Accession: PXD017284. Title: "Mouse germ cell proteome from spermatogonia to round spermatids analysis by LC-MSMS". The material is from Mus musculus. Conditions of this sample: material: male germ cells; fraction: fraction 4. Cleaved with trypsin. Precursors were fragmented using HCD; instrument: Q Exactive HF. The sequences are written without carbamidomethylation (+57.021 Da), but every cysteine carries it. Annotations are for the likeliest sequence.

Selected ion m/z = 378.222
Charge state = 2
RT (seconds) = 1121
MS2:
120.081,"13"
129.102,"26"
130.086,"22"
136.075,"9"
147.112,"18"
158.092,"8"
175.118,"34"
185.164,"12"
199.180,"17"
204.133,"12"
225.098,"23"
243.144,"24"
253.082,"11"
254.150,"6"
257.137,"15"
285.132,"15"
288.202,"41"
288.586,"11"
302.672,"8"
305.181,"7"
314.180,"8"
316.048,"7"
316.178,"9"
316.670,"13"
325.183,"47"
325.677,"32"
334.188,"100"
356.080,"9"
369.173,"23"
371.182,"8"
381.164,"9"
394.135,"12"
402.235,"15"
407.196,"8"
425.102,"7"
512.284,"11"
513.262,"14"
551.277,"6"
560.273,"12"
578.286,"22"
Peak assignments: nothing assigned
What it could be: no peptide assigned